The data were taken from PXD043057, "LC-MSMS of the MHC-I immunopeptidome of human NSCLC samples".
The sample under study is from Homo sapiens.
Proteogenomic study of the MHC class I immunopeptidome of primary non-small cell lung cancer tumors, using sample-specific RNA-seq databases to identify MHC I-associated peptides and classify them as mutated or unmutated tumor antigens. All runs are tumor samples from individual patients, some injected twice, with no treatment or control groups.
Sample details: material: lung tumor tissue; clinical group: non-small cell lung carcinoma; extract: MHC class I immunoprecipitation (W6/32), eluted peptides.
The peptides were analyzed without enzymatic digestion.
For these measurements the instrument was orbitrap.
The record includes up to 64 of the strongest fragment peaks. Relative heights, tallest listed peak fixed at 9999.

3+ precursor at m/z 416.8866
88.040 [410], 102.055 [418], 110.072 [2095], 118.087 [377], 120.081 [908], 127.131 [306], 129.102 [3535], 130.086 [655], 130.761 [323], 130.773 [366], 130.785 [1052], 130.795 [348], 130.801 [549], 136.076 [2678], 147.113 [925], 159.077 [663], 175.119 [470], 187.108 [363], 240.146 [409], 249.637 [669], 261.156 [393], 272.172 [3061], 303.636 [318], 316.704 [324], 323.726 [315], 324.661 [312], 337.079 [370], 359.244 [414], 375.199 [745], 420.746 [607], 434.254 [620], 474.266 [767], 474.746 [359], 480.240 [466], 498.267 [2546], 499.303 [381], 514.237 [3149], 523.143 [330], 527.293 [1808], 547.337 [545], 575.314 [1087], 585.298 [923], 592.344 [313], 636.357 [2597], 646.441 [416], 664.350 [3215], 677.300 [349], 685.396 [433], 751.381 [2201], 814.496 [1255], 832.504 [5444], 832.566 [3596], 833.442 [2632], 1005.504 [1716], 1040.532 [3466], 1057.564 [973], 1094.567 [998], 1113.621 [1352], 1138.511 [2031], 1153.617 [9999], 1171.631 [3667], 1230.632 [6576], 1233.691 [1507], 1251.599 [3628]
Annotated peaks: 102.055 -> E immonium, 110.072 -> H immonium, 175.119 -> y1, 249.637 -> y4++, 272.172 -> y2, 480.240 -> b8-H2O++, 498.267 -> y4, 527.293 -> b4, 585.298 -> y5, 636.357 -> a5, 664.350 -> b5, 751.381 -> b6
Plausible peptides:
#1 RLQEHSPEPR [very high]
Modifications: none
Mass error: +0.7 ppm
Backbone bonds with an ion: 5 of 9
Source protein: Putative uncharacterized protein LINC02693 (LINC02693, A8MQB3)
Position in protein: 53-62